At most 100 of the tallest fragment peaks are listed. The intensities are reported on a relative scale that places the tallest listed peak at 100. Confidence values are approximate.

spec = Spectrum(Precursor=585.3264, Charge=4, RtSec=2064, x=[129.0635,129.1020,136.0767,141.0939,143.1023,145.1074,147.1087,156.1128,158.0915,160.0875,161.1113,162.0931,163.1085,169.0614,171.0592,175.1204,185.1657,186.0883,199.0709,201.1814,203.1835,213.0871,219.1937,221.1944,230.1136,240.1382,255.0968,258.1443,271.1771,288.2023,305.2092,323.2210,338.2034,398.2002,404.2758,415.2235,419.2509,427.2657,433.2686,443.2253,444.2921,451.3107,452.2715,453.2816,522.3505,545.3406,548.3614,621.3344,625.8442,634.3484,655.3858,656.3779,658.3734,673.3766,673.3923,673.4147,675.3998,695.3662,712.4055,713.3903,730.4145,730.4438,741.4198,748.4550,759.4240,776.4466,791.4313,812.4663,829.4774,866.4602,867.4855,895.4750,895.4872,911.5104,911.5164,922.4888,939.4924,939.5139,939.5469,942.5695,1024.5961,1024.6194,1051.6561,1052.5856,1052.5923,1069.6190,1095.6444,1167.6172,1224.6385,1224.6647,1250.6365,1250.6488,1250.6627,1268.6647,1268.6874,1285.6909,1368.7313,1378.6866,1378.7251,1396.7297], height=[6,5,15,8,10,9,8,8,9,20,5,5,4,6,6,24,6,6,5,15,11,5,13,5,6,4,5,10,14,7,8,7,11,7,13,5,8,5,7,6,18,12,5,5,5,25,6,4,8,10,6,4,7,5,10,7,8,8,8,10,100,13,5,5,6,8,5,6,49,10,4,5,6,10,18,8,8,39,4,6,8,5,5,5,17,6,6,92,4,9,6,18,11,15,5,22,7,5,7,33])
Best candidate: (itraq8)-VRDTYLDTQIVGQTGVIR (high, 99%)
Chemical formula: C95[13C]7H172N29[15N]O32 | Theoretical neutral mass: 2337.2959 Da | Precursor error: -8.3 ppm | Intensity explained: 59% | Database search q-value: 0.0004 | Order taken from the database: R2-D3, G15-V16
Fragment assignments:
* 136.0767 = imm. Y
* 158.0915 = y1-NH3
* 175.1204 = y1
* 230.1136 = int TQ
* 258.1443 = int TGV
* 271.1771 = y2-NH3
* 288.2023 = y2
* 305.2092 = whole tag
* 338.2034 = b3²⁺
* 404.2758 = b1
* 427.2657 = y4-NH3
* 444.2921 = y4
* 545.3406 = y5
* 625.8442 = b8-H2O²⁺
* 655.3858 = y6-H2O
* 656.3779 = y6-NH3
* 658.3734 = b3-NH3
* 673.3923 = y6
* 675.3998 = b3
* 712.4055 = y7-H2O
* 713.3903 = y7-NH3
* 730.4145 = y7
* 748.4550 = a4
* 759.4240 = b4-NH3
* 776.4466 = b4
* 812.4663 = y8-NH3
* 829.4774 = y8
* 911.5164 = a5
* 922.4888 = b5-NH3
* 939.4924 = b14-NH3²⁺
* 939.5139 = b5
* 942.5695 = y9
* 1024.5961 = a6
* 1052.5923 = b6
* 1167.6172 = b7
* 1250.6627 = b8-H2O
* 1268.6874 = b8
* 1368.7313 = a9
* 1378.7251 = b9-H2O
* 1396.7297 = b9

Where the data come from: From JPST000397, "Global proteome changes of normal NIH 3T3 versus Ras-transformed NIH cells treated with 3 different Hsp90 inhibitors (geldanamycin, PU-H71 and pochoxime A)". This sample is of Mus musculus origin. The sample: material: cultured fibroblast cells; time: 24 h treatment; medium: DMEM with 10% fetal bovine serum; mixed in run: normal NIH-3T3 and Ras-transformed NIH-3T3 cells treated with vehicle (DMSO), geldanamycin, PU-H71 or pochoxime A. Peptides were generated by digestion with trypsin. Source instrument: TripleTOF 5600.